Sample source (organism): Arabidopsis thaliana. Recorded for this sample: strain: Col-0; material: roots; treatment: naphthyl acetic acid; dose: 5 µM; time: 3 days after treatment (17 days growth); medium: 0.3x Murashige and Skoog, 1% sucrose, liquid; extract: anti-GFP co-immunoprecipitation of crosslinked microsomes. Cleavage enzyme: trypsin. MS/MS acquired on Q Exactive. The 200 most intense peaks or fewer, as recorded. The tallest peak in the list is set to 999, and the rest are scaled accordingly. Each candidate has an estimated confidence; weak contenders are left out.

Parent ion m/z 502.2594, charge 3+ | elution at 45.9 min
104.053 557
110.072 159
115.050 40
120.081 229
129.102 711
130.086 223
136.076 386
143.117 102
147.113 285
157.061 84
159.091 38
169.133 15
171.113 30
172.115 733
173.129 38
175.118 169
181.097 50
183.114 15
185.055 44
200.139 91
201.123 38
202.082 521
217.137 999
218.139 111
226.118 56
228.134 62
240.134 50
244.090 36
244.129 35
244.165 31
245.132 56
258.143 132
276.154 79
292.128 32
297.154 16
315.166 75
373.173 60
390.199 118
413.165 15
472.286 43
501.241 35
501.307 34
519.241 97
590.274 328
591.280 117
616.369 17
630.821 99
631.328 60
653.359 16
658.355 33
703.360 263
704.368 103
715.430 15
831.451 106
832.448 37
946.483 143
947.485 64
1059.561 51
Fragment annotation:
m/z 147.11: y1 +K
m/z 276.15: y2 +E
m/z 390.20: y3 +N
m/z 519.24: y4 +E
m/z 590.27: y5 +A
m/z 703.36: y6 +L
m/z 831.45: y7 +K
m/z 946.48: y8 +D
m/z 1059.56: y9 +L
m/z 630.82: y11++ +SN
m/z 245.13: b2 +MI
m/z 129.10: y1-H2O
m/z 130.09: y1-NH3
m/z 258.14: y2-H2O
m/z 373.17: y3-NH3
m/z 217.14: a2
m/z 173.13: int. IS-CO
m/z 183.11: int. IS-H2O
m/z 200.14: int. NL-CO
m/z 201.12: int. IS
m/z 202.08: int. SN
m/z 228.13: int. NL
m/z 244.09: int. EN
m/z 244.13: int. DK
m/z 297.15: int. ISN-H2O
m/z 315.17: int. ISN
m/z 104.05: immonium M
m/z 218.14: a2 M+1
m/z 591.28: y5 M+1
m/z 631.33: y11++ M+1
m/z 704.37: y6 M+1
m/z 832.45: y7 M+1
m/z 947.49: y8 M+1
Top candidate: MISNLDKLAENEK
Probability correct: 99%
Modifications: none
Share of listed intensity explained: 70%
Backbone bonds with an ion: 10 of 12
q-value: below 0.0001
Neutral mass: 1503.756 Da
Residues the ladder does not order: M1-I2, S3-N4